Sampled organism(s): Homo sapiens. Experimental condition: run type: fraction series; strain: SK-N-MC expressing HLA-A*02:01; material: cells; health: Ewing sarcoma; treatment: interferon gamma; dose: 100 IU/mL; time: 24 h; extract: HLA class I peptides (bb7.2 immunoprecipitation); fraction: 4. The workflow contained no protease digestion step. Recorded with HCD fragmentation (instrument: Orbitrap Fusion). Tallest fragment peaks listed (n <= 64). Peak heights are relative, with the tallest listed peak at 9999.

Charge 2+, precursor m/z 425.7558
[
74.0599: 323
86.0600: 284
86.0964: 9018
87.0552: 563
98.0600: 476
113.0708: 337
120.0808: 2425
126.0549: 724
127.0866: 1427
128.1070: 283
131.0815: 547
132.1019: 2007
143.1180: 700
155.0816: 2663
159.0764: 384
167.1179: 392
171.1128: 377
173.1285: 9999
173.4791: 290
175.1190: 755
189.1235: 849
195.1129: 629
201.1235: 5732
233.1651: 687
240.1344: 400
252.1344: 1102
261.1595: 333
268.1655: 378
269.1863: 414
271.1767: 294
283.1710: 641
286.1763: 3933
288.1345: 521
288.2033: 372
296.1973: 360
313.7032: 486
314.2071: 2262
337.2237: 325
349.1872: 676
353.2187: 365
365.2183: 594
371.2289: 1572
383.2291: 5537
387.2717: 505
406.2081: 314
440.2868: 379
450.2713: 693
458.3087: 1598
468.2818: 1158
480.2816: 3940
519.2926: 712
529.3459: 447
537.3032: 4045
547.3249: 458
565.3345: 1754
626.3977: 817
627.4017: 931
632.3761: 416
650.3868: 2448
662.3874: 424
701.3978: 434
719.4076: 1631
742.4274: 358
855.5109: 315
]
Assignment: SLLGPPPGL (0.99)
Modifications: none; Chemical formula: C40H67N9O11; Mass error: +1.2 ppm; Share of listed intensity explained: 78%; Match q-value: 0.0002; Neutral mass: 849.497 Da; Stretches of unproven order: S1-L2
Ion assignments: 173.1285 a2, 86.0964 immonium L/I, 201.1235 b2, 383.2291 y4, 537.3032 y6, 480.2816 y5, 286.1763 y3, 155.0816 GP internal, 650.3868 y7, 314.2071 b3, 132.1019 y1, 565.3345 b6, 719.4076 b8, 371.2289 b4, 127.0866 GP-CO internal, 468.2818 b5, 252.1344 GPP internal, 189.1235 y2, 450.2713 b5-H2O, 349.1872 GPPP internal, 195.1129 PP internal, 365.2183 y4-H2O, 547.3249 b6-H2O, 701.3978 b8-H2O, 662.3874 b7, 167.1179 PP-CO internal, 440.2868 a5, 268.1655 y3-H2O, 171.1128 y2-H2O, 353.2187 b4-H2O, 296.1973 b3-H2O